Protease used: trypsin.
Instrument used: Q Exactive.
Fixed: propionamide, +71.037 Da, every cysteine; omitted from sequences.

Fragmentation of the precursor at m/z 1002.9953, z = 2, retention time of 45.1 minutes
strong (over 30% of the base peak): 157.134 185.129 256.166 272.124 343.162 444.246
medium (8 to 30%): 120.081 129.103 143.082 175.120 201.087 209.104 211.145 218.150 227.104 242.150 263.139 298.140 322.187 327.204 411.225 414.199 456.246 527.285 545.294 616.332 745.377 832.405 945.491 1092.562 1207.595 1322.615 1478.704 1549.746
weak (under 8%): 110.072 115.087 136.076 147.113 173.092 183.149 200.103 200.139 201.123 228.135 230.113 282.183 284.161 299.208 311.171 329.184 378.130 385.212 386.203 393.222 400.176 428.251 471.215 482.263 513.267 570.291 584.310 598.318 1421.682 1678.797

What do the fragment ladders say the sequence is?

At charge 2+, a precursor m/z of 1002.9953 gives a neutral mass of 2003.976 Da.

The y series is read from the C-terminus and starts from water plus a proton (19.018):
y1 147.113: +128.095 = K
y2 218.150: +71.037 = A
y4 444.246: +226.096 = a gap that could be E + P
y5 545.294: +101.048 = T
y6 616.332: +71.038 = A
y7 745.377: +129.045 = E
y8 832.405: +87.028 = S
y9 945.491: +113.086 = L/I
y10 1092.562: +147.071 = F
y11 1207.595: +115.033 = D
y12 1322.615: +115.020 = D
y13 1421.682: +99.067 = V
y14 1478.704: +57.022 = G
y15 1549.746: +71.042 = A
y16 1678.797: +129.051 = E
Last y ion to MH+: 326.19 = a gap (residues unknown)

Starting from a proton (1.007), the b series reads from the N-terminus:
b2 185.129: +184.122 = a gap that could be A + L/I
b3 256.166: +71.037 = A
b4 327.204: +71.038 = A
b5 456.246: +129.042 = E
b6 527.285: +71.039 = A
b7 584.310: +57.025 = G

That gives (184.122 Da)AAEAGVDDFLSEAT(226.096 Da)AK; these steps do not settle the rest. L is written for L/I.

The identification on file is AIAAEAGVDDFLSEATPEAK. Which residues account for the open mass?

AI weighs 184.121, for the gap of 184.122.
PE weighs 226.095, for the gap of 226.096.
Calculated mass 2003.969 Da; observed 2003.976 Da.

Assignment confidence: 0.99
Annotation: 115.087: int(AA-CO), 120.081: immonium F, 129.103: y1-H2O, 143.082: int(AA), 147.113: y1, 157.134: a2, 173.092: int(AT), 185.129: b2, 200.139: y2-H2O, 201.087: int(AE), 201.123: y2-NH3, 218.150: y2, 227.104: int(PE), 228.135: int(AGV), 256.166: b3, 272.124: int(AAE), 298.140: int(PEA), 299.208: a4, 327.204: b4, 329.184: y3-H2O, 343.162: int(AAEA), 378.130: int(DDF), 428.251: a5, 444.246: y4, 456.246: b5, 527.285: b6, 545.294: y5, 584.310: b7, 598.318: y6-H2O, 616.332: y6, 745.377: y7, 832.405: y8, 945.491: y9, 1092.562: y10, 1207.595: y11, 1322.615: y12, 1421.682: y13, 1478.704: y14, 1549.746: y15, 1678.797: y16